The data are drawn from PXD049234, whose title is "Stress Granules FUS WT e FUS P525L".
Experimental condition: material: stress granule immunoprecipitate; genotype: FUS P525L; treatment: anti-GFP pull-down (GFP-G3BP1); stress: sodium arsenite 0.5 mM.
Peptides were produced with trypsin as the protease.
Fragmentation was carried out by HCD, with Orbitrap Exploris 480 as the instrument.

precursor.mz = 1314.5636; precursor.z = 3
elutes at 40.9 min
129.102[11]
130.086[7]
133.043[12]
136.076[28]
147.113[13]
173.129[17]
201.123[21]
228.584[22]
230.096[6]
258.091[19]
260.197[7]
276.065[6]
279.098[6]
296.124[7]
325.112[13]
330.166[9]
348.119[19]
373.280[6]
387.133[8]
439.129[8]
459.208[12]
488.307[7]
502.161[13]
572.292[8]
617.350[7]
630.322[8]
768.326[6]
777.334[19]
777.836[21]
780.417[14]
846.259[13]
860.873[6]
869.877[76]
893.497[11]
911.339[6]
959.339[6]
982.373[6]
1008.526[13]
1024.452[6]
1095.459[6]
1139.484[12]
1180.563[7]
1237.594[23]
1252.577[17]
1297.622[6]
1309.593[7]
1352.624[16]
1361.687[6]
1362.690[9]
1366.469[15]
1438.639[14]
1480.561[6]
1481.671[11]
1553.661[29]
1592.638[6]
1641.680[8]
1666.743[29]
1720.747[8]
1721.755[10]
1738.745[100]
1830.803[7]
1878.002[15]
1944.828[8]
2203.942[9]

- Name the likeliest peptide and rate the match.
  SLEELADEHDLGEDIYDC(cam)VPC(cam)EDGGDDIYEDIIK, near certain, 99%

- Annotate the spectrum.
  y15 = 1738.745; y15^2+ = 869.877; b14 = 1553.661; b15 = 1666.743; Imm-Y = 136.076; y11 = 1237.594; b2 = 201.123; b14^2+ M+1 = 777.836; b14^2+ = 777.334; PC(cam) internal = 258.091; b11 = 1252.577; a2 = 173.129; y12 = 1352.624; y6 = 780.417; b13 = 1438.639; y1 = 147.113; y8 = 1008.526; PC(cam)ED internal = 502.161; b10 = 1139.484; Imm-C(cam) = 133.043; b4 = 459.208; y1-H2O = 129.102; y7 = 893.497; y13 = 1481.671; y15-H2O M+1 = 1721.755; b19 = 2203.942; b3 = 330.166; b17 = 1944.828; y14 = 1641.680; YDC(cam) internal = 439.129; y15-H2O = 1720.747; PC(cam)E internal = 387.133; b5 = 572.292; y2 = 260.197; b12 = 1309.593; y5 = 617.350; y4 = 488.307; y10 = 1180.563; y1-NH3 = 130.086; y15-H2O^2+ = 860.873; YD internal = 279.098; y3 = 373.280; PC(cam)-CO internal = 230.096; b14-H2O^2+ = 768.326; b9 = 1024.452; DC(cam) internal = 276.065

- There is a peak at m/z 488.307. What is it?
  At m/z 488.307: y4, corresponding to the last 4 residues (DIIK), charge 1+.